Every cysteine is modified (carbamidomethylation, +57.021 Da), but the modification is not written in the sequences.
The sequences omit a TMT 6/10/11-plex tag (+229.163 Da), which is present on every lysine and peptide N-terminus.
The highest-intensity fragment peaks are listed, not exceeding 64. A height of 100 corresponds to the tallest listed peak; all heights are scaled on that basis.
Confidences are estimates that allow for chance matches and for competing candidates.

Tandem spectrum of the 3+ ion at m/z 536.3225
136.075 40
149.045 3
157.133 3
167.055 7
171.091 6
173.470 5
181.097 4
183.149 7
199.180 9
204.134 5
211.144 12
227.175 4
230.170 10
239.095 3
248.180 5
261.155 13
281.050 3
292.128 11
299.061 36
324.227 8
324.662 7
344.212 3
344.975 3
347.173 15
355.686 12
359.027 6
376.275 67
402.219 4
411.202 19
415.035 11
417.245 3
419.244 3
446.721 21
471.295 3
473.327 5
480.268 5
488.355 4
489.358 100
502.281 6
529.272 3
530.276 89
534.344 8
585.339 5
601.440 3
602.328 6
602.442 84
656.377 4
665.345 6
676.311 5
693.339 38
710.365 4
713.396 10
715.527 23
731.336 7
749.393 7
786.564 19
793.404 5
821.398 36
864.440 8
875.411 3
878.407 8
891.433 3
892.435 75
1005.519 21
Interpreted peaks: 376.28 [y1], 489.36 [y2], 602.44 [y3], 715.53 [y4], 786.56 [y5], 402.22 [b2], 530.28 [b3], 693.34 [b4], 821.40 [b5], 892.44 [b6], 1005.52 [b7], 676.31 [b4-NH3], 875.41 [b6-NH3], 502.28 [a3], 665.35 [a4], 793.40 [a5], 864.44 [a6], 199.18 [int II-CO], 227.18 [int II], 292.13 [int QY], 136.08 [imm Y], 230.17 [cleaved tag]
Best match: DGQYQAIILK - high
Calculated monoisotopic mass: 1605.9496 Da
Mass error: -2.4 ppm
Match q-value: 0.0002

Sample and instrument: The sample analysed here came from Thermochaetoides thermophila. Recorded for this sample: strain: CGMCC 3.17990; material: mycelium; medium: CCM medium; time: 3 days growth; temperature: 30, 50 and 55 °C mixed in one TMT set; fraction: 9. The protein sample was treated with trypsin for digestion. Instrument = Q Exactive Plus; fragmentation = HCD.